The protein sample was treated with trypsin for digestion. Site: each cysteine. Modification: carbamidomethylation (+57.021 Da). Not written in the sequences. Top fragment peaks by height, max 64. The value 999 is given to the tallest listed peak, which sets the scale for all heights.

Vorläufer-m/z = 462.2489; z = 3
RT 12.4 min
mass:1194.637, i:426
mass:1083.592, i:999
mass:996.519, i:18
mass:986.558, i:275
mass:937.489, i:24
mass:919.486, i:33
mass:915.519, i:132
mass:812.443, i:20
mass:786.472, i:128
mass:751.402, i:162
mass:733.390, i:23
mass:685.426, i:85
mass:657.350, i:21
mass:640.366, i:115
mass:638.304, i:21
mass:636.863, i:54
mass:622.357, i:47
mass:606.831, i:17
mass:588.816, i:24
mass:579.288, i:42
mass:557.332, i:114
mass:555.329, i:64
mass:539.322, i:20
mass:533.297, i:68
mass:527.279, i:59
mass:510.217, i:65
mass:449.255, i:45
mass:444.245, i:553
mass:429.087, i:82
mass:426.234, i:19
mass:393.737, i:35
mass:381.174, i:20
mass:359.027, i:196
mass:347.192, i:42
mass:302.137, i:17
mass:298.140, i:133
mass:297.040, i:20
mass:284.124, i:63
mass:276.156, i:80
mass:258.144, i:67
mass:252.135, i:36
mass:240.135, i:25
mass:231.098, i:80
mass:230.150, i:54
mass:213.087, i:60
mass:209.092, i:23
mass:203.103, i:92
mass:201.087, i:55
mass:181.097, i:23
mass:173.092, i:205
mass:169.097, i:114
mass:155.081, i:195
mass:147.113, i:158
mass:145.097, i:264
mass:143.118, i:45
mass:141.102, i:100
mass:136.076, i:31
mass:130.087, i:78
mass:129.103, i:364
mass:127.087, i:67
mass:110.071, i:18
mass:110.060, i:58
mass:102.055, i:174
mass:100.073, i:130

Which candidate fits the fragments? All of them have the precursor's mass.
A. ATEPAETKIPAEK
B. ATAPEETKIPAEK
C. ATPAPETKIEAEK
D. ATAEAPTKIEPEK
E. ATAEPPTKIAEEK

A, ATEPAETKIPAEK.

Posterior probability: 99%
Fragment matches: {"147.113": "y1", "276.156": "y2", "347.192": "y3", "444.245": "y4", "557.332": "y5", "685.426": "y6", "786.472": "y7", "393.737": "y7^2", "915.519": "y8", "986.558": "y9", "1083.592": "y10", "606.831": "y11^2", "657.350": "y12^2", "173.092": "b2", "302.137": "b3", "129.103": "y1-H2O", "130.087": "y1-NH3", "258.144": "y2-H2O", "426.234": "y4-H2O", "539.322": "y5-H2O", "449.255": "y8-H2O^2", "533.297": "y10-H2O^2", "1194.637": "y11-H2O", "155.081": "b2-H2O", "284.124": "b3-H2O", "381.174": "b4-H2O", "145.097": "a2", "141.102": "internal-PA-CO", "169.097": "internal-PA", "201.087": "internal-AE", "203.103": "internal-TE-CO", "213.087": "internal-TE-H2O", "230.150": "internal-TK", "231.098": "internal-TE", "298.140": "internal-EPA", "640.366": "internal-PAETKI", "102.055": "immonium E"}